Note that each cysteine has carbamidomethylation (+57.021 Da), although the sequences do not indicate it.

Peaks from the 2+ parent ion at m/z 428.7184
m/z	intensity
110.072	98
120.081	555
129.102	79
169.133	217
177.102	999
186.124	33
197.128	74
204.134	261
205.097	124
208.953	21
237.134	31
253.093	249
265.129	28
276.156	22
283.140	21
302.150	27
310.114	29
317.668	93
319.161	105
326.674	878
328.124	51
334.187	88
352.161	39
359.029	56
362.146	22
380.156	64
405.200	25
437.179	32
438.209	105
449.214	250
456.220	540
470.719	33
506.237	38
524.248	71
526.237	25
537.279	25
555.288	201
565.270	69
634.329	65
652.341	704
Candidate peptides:
#1 GFPVHDGK (99%)
PTMs: none
Precursor mass error: -1.9 ppm
Share of listed intensity explained: 92%
Bonds covered: 5 of 7
Measured neutral mass: 855.422 Da
Order not shown by the fragments: G1-F2, G7-K8
Peak identities: y2 = 204.134; y3 = 319.161; y4 = 456.220; y5 = 555.288; y6 = 652.341; y6²⁺ = 326.674; b2 = 205.097; b3 = 302.150; y1-H2O = 129.102; y2-H2O = 186.124; y4-H2O = 438.209; y5-H2O = 537.279; y6-H2O = 634.329; y6-H2O²⁺ = 317.668; a2 = 177.102; int(PV-CO) = 169.133; int(PV) = 197.128; int(VH) = 237.134; int(HD) = 253.093; int(HDG) = 310.114; int(PVH) = 334.187; int(VHD) = 352.161; int(PVHD) = 449.214; int(PVHDG) = 506.237; imm H = 110.072; imm F = 120.081

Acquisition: The analysed material came from Homo sapiens. Peptides were fragmented with HCD.